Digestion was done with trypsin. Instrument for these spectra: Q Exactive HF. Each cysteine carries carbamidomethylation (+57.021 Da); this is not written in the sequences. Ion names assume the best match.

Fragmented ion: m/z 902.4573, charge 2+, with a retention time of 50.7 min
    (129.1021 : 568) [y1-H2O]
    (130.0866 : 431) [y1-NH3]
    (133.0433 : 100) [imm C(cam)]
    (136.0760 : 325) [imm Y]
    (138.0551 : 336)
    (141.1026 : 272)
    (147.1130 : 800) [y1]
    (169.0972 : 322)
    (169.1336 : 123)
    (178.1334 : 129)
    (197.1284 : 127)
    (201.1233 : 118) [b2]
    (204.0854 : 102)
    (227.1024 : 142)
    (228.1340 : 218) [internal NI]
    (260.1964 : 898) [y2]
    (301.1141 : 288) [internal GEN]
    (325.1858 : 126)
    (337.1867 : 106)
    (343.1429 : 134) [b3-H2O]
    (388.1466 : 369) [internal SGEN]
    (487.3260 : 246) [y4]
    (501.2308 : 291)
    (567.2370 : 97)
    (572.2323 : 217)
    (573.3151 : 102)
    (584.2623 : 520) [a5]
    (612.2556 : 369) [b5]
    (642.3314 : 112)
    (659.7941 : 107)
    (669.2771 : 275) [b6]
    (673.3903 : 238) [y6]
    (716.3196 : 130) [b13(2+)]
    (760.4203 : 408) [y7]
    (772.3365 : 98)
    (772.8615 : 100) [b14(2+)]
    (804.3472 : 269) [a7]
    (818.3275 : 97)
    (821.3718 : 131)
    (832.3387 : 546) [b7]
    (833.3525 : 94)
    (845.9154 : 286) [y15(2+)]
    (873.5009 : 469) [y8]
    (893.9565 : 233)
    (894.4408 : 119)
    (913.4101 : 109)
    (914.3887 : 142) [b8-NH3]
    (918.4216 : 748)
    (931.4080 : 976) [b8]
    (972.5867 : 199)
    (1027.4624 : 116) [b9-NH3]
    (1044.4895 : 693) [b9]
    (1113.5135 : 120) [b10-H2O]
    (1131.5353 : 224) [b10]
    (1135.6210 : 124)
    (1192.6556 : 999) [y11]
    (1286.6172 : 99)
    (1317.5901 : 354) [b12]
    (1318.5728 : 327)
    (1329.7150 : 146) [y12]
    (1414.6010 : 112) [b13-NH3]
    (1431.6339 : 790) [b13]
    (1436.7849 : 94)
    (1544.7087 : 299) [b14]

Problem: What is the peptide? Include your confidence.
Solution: ISCNHGYVLSGENIIK
Posterior probability: 99%
Other contenders: nothing close

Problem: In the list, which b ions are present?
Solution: b2, b5, b6, b7, b8, b9, b10, b12, b13 and b14.

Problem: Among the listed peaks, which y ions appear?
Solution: y1, y2, y4, y6, y7, y8, y11, y12 and y15.

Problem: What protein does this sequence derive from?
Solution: Sushi domain-containing protein (DPMN_061121, A0A9D4C788), residues 392 to 407; it is shared, with other genes numbering 3.